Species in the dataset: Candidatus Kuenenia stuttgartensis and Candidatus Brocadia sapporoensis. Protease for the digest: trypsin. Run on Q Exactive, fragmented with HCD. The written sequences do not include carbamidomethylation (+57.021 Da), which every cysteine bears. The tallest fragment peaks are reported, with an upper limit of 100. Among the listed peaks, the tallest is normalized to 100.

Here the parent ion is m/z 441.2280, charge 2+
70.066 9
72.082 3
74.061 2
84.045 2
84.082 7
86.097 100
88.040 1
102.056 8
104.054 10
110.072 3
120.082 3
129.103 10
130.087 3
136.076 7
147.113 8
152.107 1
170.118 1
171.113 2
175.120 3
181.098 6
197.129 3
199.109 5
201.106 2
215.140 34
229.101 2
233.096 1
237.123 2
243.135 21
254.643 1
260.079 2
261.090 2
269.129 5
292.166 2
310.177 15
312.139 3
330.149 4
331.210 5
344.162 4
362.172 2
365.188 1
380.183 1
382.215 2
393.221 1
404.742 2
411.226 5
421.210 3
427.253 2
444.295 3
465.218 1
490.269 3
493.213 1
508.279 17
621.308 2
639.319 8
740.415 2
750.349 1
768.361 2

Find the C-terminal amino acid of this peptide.
K, lysine.

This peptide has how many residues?
7 amino acid residues.

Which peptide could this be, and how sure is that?
LEMPTYK (prob. 0.99)

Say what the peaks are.
70.066 = imm. P, 74.061 = imm. T, 84.045 = imm. E-H2O, 84.082 = imm. K-NH3, 86.097 = imm. L/I, 102.056 = imm. E, 104.054 = imm. M, 129.103 = y1-H2O, 130.087 = y1-NH3, 136.076 = imm. Y, 147.113 = y1, 171.113 = internal PT-CO, 181.098 = internal PT-H2O, 199.109 = internal PT, 201.106 = internal MP-CO, 215.140 = a2, 229.101 = internal MP, 233.096 = internal EM-CO, 243.135 = b2, 254.643 = y4 2+, 261.090 = internal EM, 292.166 = y2-H2O, 310.177 = y2, 312.139 = internal MPT-H2O, 330.149 = internal MPT, 344.162 = internal PTY-H2O, 362.172 = internal PTY, 411.226 = y3, 490.269 = y4-H2O, 493.213 = internal MPTY, 508.279 = y4, 621.308 = y5-H2O, 639.319 = y5, 750.349 = y6-H2O, 768.361 = y6

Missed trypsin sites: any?
Zero.

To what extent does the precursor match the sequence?
We calculate m/z 441.2255, so the error is +5.7 ppm.

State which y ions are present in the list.
y1, y2, y3, y4, y5 and y6.